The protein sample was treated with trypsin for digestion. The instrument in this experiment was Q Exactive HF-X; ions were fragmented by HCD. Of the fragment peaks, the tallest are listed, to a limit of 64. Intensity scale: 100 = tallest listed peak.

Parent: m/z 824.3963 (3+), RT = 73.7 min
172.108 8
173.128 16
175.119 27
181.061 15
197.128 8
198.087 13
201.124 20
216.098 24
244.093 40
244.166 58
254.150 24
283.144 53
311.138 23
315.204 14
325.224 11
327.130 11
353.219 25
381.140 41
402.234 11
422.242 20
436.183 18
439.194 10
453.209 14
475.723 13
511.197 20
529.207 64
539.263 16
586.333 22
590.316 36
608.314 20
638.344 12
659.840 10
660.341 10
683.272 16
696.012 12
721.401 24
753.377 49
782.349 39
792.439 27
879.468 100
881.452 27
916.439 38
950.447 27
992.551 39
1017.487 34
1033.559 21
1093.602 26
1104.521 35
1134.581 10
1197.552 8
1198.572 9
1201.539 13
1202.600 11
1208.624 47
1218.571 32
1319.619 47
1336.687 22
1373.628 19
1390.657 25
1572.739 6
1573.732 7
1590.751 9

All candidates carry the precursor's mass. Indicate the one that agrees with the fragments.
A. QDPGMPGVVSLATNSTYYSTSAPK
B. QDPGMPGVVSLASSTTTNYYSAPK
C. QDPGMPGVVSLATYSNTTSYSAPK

A

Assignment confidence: firm, 99%
Peaks accounted for:
m/z 529.207: b5
m/z 244.166: y2
m/z 753.377: y7
m/z 1319.619: y12
m/z 381.140: b4-17
m/z 244.093: b2
m/z 782.349: b8
m/z 916.439: y8
m/z 590.316: y6
m/z 1104.521: y10
m/z 1017.487: y9
m/z 1218.571: y11
m/z 950.447: b10-18
m/z 353.219: internal PGVV
m/z 1390.657: y13
m/z 216.098: a2
m/z 254.150: internal PGV
m/z 511.197: b5-18
m/z 201.124: internal SL
m/z 1373.628: y13-17
m/z 173.128: internal SL-28
m/z 539.263: internal PGMPGV
m/z 315.204: y3
m/z 1201.539: y11-17
m/z 402.234: y4
m/z 1590.751: y15
m/z 1573.732: y15-17
m/z 1572.739: y15-18
Another precursor seems to contribute: FYQDTISALNFTAR (2+, m/z 823.91): y1 175.119, b2 311.138, b3 439.194, y5 608.314, y6 721.401, y7 792.439, y8 879.468, y9 992.551, y10 1093.602, y11 1208.624, y12 1336.687